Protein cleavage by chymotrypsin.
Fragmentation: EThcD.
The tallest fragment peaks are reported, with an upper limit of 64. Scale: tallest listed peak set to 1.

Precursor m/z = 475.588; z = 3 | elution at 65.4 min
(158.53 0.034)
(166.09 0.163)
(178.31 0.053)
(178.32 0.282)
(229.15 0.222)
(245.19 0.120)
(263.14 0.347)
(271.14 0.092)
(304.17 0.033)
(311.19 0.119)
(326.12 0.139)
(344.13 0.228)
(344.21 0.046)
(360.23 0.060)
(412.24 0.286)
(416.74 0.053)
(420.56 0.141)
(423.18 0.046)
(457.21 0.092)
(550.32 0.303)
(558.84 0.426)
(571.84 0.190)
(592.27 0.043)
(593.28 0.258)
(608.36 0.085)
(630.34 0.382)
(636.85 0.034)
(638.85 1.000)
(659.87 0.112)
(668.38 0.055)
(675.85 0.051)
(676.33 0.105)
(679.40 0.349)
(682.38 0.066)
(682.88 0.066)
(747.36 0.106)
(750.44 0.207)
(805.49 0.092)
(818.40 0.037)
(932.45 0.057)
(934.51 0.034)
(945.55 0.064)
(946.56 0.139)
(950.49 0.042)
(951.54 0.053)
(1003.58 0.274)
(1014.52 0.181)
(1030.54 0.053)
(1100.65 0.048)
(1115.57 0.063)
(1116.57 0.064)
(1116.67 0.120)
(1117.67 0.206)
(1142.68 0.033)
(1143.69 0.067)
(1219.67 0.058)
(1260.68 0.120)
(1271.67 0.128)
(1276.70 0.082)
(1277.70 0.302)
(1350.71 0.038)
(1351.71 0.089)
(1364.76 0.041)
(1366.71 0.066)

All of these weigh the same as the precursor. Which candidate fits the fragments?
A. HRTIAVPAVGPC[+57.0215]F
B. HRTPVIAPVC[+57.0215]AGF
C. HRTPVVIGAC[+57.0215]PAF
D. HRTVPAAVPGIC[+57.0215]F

Option D. Series b, y, c and z, matched ions: 16 for A, 13 for B, 12 for C and 25 for D.

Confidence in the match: 99%
Fragment matches: 166.09: y1 | 311.19: c2 | 326.12: y2 | 412.24: c3 | 416.74: b8^2 | 423.18: z3 | 550.32: b11^2 | 558.84: c11^2 | 593.28: y5 | 608.36: c5 | 630.34: b12^2 | 638.85: c12^2 | 676.33: z6 | 679.40: c6 | 747.36: z7 | 750.44: c7 | 818.40: z8 | 945.55: c9-1 | 946.56: c9 | 1003.58: c10 | 1014.52: z10 | 1030.54: y10 | 1115.57: z11 | 1116.57: z11+1 | 1116.67: c11 | 1271.67: z12 | 1276.70: c12